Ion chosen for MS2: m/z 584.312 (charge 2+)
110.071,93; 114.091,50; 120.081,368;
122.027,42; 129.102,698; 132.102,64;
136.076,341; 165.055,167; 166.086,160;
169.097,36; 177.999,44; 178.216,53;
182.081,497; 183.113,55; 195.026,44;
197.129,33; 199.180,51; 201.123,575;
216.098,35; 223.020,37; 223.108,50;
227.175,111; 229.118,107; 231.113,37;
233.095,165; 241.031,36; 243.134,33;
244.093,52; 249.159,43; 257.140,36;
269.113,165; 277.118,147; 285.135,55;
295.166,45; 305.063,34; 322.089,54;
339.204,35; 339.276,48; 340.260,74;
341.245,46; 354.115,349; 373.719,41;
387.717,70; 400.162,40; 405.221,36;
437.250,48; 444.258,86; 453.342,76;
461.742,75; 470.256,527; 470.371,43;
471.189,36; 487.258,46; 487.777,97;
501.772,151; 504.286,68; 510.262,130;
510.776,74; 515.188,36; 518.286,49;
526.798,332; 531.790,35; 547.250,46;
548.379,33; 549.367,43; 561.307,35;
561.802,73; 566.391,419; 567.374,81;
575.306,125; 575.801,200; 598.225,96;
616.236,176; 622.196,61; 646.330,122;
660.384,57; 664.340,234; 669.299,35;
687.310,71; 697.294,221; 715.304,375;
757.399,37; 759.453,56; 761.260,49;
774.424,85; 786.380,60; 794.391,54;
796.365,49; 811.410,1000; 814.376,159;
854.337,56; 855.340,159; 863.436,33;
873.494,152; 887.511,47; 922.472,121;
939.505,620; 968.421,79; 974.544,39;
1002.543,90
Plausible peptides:
1. DLKFRVNEF, probability 0.99
Modifications: none
Chemical formula: C54H82N14O15
Monoisotopic mass: 1166.6084 Da
Share of listed intensity explained: 44%
Cleavages seen: 8 of 8
Source protein: Lethal(3)malignant brain tumor-like protein 3 (L3MBTL3, Q96JM7)
Location: 32-40
Species: Homo sapiens
Precursor neutral mass: 1166.609 Da
Residues the ladder does not order: none
Fragment assignments: 120.081 -> Imm-F | 166.086 -> y1 | 201.123 -> a2 | 216.098 -> internal-NE-CO | 229.118 -> b2 | 244.093 -> internal-NE | 277.118 -> y2-H2O | 339.204 -> b3-H2O | 437.250 -> b7++ | 461.742 -> y7-NH3++ | 470.256 -> y7++ | 487.258 -> b4-NH3 | 501.772 -> b8++ | 504.286 -> b4 | 518.286 -> y8-NH3++ | 526.798 -> y8++ | 575.306 -> precursor-H2O++ | 575.801 -> precursor-NH3++ | 646.330 -> y5-H2O | 660.384 -> b5 | 664.340 -> y5 | 759.453 -> b6 | 794.391 -> y6-NH3 | 811.410 -> y6 | 873.494 -> b7 | 922.472 -> y7-NH3 | 939.505 -> y7 | 974.544 -> a8 | 1002.543 -> b8

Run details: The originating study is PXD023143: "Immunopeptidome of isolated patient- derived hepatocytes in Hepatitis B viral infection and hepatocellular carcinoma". Sample from Homo sapiens. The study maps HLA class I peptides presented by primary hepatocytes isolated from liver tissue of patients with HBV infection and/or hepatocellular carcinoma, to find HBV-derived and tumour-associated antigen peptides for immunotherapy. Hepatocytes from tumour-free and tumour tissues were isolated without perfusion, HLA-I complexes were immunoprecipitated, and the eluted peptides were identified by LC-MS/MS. Conditions of this sample: extract: HLA-I bound peptides (immunoprecipitation). Enzyme field: none; sample not digested. Data were collected with HCD fragmentation on Orbitrap Fusion Lumos.